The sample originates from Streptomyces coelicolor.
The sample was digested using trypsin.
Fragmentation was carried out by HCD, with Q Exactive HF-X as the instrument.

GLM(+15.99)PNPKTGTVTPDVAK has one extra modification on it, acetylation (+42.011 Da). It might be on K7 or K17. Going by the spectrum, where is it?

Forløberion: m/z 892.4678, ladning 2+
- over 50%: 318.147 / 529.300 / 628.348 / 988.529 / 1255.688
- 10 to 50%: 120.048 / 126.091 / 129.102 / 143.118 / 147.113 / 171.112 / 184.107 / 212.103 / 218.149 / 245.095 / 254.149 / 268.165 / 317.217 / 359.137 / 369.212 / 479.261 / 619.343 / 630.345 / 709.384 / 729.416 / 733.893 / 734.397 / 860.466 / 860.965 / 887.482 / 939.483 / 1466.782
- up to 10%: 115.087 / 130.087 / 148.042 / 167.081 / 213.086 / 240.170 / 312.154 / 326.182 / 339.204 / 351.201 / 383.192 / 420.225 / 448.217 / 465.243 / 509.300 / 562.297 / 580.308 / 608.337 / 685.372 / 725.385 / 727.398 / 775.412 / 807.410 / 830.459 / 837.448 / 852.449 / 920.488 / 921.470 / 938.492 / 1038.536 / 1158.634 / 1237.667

The site is K7, and the peptide is written GLM(+15.99)PNPK(+42.01)TGTVTPDVAK. With the modification on K7 there is a fit to y5 at 529.300, y6 at 630.345 and y10 at 988.529; with it on K17 there is not.

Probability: 99%
Peaks accounted for:
  147.113 y1
  218.149 y2
  317.217 y3
  529.300 y5
  630.345 y6
  729.416 y7
  830.459 y8
  887.482 y9
  988.529 y10
  1158.634 y11
  1255.688 y12
  628.348 y12^2
  685.372 y13^2
  1466.782 y14
  733.893 y14^2
  807.410 y15^2
  171.112 b2
  318.147 b3
  129.102 y1-H2O
  130.087 y1-NH3
  1237.667 y12-H2O
  619.343 y12-H2O^2
  725.385 y14-NH3^2
  775.412 y15-CH4SO^2
  254.149 b3-CH4SO
  351.201 b4-CH4SO
  465.243 b5-CH4SO
  562.297 b6-CH4SO
  143.118 a2
  860.466 prec-CH4SO^2
  184.107 int(PN-CO)
  212.103 int(PN)
  213.086 int(PD)
  240.170 int(PK(+42.01)-CO)
  245.095 int(M(+15.99)P)
  268.165 int(PK(+42.01))
  312.154 int(PDV)
  359.137 int(M(+15.99)PN)
  369.212 int(PK(+42.01)T)
  383.192 int(PDVA)
  479.261 int(PNPK(+42.01))
  580.308 int(PNPK(+42.01)T)
  126.091 imm. K(ac)-NH3
  734.397 y14^2+i
  860.965 prec-CH4SO^2+i